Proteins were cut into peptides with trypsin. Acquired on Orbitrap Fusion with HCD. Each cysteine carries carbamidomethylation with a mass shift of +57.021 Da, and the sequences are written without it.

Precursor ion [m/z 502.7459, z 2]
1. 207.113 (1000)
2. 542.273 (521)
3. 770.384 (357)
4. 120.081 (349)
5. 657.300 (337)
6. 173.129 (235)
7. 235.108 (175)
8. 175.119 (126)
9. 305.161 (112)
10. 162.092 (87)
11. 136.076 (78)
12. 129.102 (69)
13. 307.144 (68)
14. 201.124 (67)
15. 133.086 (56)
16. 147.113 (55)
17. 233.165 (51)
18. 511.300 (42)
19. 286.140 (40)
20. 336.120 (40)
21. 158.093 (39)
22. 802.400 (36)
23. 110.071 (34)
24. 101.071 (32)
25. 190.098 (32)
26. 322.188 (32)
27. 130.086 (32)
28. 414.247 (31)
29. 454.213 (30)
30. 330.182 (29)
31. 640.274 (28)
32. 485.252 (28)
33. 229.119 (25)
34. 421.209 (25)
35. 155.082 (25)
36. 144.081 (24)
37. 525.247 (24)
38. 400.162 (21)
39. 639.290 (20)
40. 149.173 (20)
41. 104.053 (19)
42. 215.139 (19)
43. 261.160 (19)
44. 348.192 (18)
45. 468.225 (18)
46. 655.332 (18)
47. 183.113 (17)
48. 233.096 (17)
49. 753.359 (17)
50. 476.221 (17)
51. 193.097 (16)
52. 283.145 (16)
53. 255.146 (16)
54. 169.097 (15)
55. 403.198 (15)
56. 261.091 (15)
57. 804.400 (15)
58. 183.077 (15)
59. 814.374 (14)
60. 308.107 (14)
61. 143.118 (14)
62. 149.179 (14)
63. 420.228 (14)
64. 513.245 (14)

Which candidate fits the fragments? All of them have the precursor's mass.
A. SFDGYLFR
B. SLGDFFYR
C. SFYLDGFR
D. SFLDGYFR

Answer: D
Ion matches (b and y): 4 for A, 3 for B, 4 for C and 8 for D.

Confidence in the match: secure
Fragment ions: a2 (207.113), y4 (542.273), y6 (770.384), F immonium (120.081), y5 (657.300), b2 (235.108), y1 (175.119), y2-NH3 (305.161), Y immonium (136.076), internal LD-CO (201.124), internal FL-CO (233.165), internal LDG (286.140), internal DGY (336.120), y1-NH3 (158.093), y2 (322.188), b3-H2O (330.182), y5-NH3 (640.274), y3 (485.252), internal LD (229.119), y4-NH3 (525.247), y5-H2O (639.290), internal FL (261.160), b3 (348.192), y3-NH3 (468.225), y6-NH3 (753.359)